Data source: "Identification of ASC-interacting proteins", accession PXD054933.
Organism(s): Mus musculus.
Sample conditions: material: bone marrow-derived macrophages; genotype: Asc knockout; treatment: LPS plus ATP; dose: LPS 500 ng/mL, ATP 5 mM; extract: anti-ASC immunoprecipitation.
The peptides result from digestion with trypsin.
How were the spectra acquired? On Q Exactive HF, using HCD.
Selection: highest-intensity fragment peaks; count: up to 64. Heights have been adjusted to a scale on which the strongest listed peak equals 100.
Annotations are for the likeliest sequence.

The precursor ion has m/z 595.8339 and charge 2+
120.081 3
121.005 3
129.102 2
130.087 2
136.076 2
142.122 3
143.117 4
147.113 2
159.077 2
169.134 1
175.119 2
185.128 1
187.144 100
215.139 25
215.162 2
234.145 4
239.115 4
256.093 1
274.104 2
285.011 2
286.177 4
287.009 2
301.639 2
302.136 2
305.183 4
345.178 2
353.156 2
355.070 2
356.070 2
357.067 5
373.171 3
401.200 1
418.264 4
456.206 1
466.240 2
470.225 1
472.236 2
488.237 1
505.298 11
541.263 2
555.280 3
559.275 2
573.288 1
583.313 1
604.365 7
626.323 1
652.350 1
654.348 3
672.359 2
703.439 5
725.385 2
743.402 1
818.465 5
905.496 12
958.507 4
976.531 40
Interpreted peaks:
- 129.10: y1-H2O
- 130.09: y1-NH3
- 147.11: y1
- 159.08: internal-AS
- 185.13: internal-IA
- 187.14: a2
- 215.14: b2
- 234.15: y2
- 256.09: internal-ASD-H2O
- 274.10: internal-ASD
- 286.18: b3
- 302.14: internal-SDV
- 305.18: y3
- 373.17: internal-ASDV
- 418.26: y4
- 470.23: b5-H2O
- 488.24: b5
- 505.30: y5
- 604.37: y6
- 703.44: y7
- 818.47: y8
- 905.50: y9
- 976.53: y10
Best candidate: TIASDVVSLASK [0.99]
Molecular formula: C51H91N13O19; Theoretical neutral mass: 1189.6554 Da; Precursor error: -1.8 ppm; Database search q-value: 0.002; Protein: Dihydrolipoyllysine-residue acetyltransferase component of pyruvate dehydrogenase complex, mitochondrial (Dlat, Q8BMF4); Protein's organism: Mus musculus; Precursor neutral mass: 1189.653 Da; Termini: one end was not made by the enzyme; Stretches of unproven order: T1-I2